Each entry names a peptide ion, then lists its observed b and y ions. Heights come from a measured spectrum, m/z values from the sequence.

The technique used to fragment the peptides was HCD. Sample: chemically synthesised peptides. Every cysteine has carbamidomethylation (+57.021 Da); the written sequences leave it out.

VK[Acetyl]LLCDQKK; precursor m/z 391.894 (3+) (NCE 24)
147.113 7 y1
202.137 9 y3 2+
270.181 29 b2
275.208 3 y2
339.666 12 y5 2+
383.265 22 b3
396.208 23 y6 2+
403.266 6 y3
452.750 79 y7 2+
496.349 10 b4
518.293 14 y4
537.802 100 y8 2+
678.324 41 y5
791.408 27 y6
904.492 5 y7

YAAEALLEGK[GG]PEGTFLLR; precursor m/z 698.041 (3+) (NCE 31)
175.119 5 y1
235.108 37 b2
288.203 3 y2
306.145 11 b3
401.287 3 y3
435.187 5 b4
466.764 30 y8 2+
506.225 5 b5
548.355 5 y4
587.833 6 y9 2+
616.343 4 y10 2+
619.309 7 b6
649.403 3 y5
680.865 5 y11 2+
706.425 17 y6
732.393 4 b7
737.407 10 y12 2+
793.949 5 y13 2+
829.467 6 y14 2+
835.467 7 y7
861.435 2 b8
893.989 3 y15 2+
918.457 1 b9
929.507 9 y16 2+
932.520 100 y8
965.026 3 y17 2+
1160.595 1 b10
1174.658 3 y9
1231.679 13 y10
1360.722 8 y11
1473.806 3 y12

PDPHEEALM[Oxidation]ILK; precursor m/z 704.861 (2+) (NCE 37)
147.113 62 y1
213.087 42 b2
260.197 54 y2
310.140 5 b3
373.281 19 y3
388.664 14 b7 2+
445.206 15 b8 2+
447.199 14 b4
518.724 26 b9 2+
520.316 12 y4
550.294 100 y9 2+
576.241 7 b5
598.821 72 y10 2+
633.400 8 y5
656.334 2 y11 2+
776.321 14 b7
833.480 28 y7
889.405 24 b8
962.523 60 y8
1099.582 14 y9
1149.525 6 b10
1196.634 7 y10

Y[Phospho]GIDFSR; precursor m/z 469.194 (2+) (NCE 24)
175.119 5 y1
262.151 24 y2
301.058 14 b2
319.169 4 y5 2+
409.219 32 y3
414.142 9 b3
524.246 100 y4
529.169 10 b4
637.330 19 y5
676.238 2 b5
694.352 24 y6

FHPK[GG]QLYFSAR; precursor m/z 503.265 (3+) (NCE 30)
175.119 9 y1
240.632 3 y4 2+
246.156 4 y2
285.135 88 b2
312.666 2 b4 2+
322.164 3 y5 2+
333.188 32 y3
376.696 6 b5 2+
382.187 1 b3
433.238 6 b6 2+
480.257 100 y4
514.769 3 b7 2+
563.804 4 y8 2+
612.330 68 y9 2+
624.325 4 b4
643.320 73 y5
752.384 10 b5
756.404 23 y6
865.468 9 b6
884.462 10 y7
1028.531 2 b7
1126.600 1 y8

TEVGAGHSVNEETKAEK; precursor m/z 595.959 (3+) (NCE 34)
147.113 8 y1
231.098 100 b2
276.155 6 y2
288.671 1 y5 2+
330.166 4 b3
347.193 16 y3
370.172 1 b8 2+
475.287 5 y4
567.786 2 y10 2+
576.335 9 y5
636.315 12 y11 2+
664.826 10 y12 2+
700.344 9 y13 2+
720.342 14 b14 2+
728.855 55 y14 2+
739.337 1 b8
778.389 67 y15 2+
834.420 9 y7
842.910 5 y16 2+
948.463 12 y8
952.448 1 b10
1047.532 8 y9
1081.491 3 b11
1134.564 17 y10
1271.623 1 y11
1328.644 1 y12

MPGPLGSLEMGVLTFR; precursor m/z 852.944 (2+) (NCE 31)
175.119 10 y1
229.101 4 b2
286.122 9 b3
423.235 8 y3
496.259 4 b5
536.319 12 y4
692.409 19 y6
710.387 30 y13 2+
738.898 24 y14 2+
787.424 100 y15 2+
823.449 21 y7
882.439 4 b9
952.492 29 y8
1065.576 17 y9
1152.608 24 y10
1169.569 3 b12
1209.630 68 y11
1322.714 12 y12
1419.766 11 y13
1476.788 34 y14

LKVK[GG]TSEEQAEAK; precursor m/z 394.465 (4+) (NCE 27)
147.113 29 y1
209.618 7 y4 2+
218.150 84 y2
242.186 25 b2
273.648 3 y5 2+
292.200 3 b4 2+
300.843 2 b7 3+
341.255 8 b3
343.857 2 b8 3+
347.193 32 y3
386.240 5 b6 2+
418.230 100 y4
450.761 12 b7 2+
476.916 2 b12 3+
515.282 23 b8 2+
546.288 22 y5
579.312 3 b9 2+
583.393 13 b4
675.331 7 y6
684.440 8 b5
771.472 7 b6
900.515 13 b7
1029.557 3 b8

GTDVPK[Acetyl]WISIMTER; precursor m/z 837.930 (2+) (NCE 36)
159.076 3 b2
175.119 14 y1
274.103 32 b3
304.162 3 y2
373.172 3 b4
405.209 5 y3
536.250 11 y4
603.321 2 y9 2+
649.334 8 y5
651.847 11 y10 2+
736.366 41 y6
849.450 38 y7
1035.529 66 y8
1205.635 18 y9
1302.688 100 y10
1401.756 1 y11

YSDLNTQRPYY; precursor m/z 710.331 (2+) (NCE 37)
182.081 18 y1
251.103 29 b2
345.145 23 y2
366.130 73 b3
442.197 49 y3
479.214 3 b4
598.298 38 y4
694.304 3 b6
726.357 39 y5
827.405 68 y6
941.448 100 y7
978.464 7 b8
1054.532 54 y8
1075.517 3 b9
1169.559 38 y9
1238.580 7 b10
1256.591 39 y10

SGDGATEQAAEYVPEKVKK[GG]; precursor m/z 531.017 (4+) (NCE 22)
145.061 6 b2
260.088 4 b3
261.156 6 y1
388.146 9 b5
421.758 11 y6 2+
435.578 7 y10 3+
459.258 7 y11 3+
471.293 3 y7 2+
489.194 7 b6
501.944 9 y12 3+
552.824 21 y8 2+
578.640 4 y14 3+
617.346 51 y9 2+
618.237 9 b7
652.864 100 y10 2+
688.383 73 y11 2+
746.295 24 b8
752.412 27 y12 2+
817.332 11 b9
842.509 20 y6
867.457 5 y14 2+

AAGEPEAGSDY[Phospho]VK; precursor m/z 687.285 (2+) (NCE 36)
143.081 44 b2
147.113 10 y1
200.103 66 b3
246.181 6 y2
329.146 12 b4
489.211 28 y3
523.216 57 y9 2+
604.238 14 y4
691.270 20 y5
748.291 47 y6
819.328 81 y7
948.371 16 y8
1045.424 100 y9
1231.488 6 y11

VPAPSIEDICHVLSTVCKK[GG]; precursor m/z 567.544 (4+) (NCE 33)
197.128 77 b2
261.156 32 y1
268.166 39 b3
324.679 11 y4 2+
365.218 13 b4
389.251 24 y2
452.250 25 b5
549.281 100 y3
565.334 23 b6
610.292 63 b11 2+
648.350 59 y4
659.827 57 b12 2+
667.336 50 y16 3+
673.339 20 y10 2+
694.377 14 b7
716.369 34 b13 2+
729.881 17 y11 2+
749.397 17 y5
759.885 18 b14 2+
787.395 18 y12 2+
809.404 28 b8
836.429 31 y6
851.916 22 y13 2+
908.458 13 y14 2+
922.488 16 b9
949.514 24 y7
951.974 28 y15 2+
1082.519 16 b10

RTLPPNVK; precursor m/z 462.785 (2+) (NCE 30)
147.113 39 y1
234.650 28 b4 2+
246.181 20 y2
258.156 2 b2
283.176 16 b5 2+
340.198 7 b6 2+
360.224 3 y3
371.240 48 b3
389.732 3 b7 2+
457.277 7 y4
468.293 9 b4
554.330 17 y5
565.346 2 b5
667.414 2 y6
679.389 100 b6
768.461 3 y7
778.457 28 b7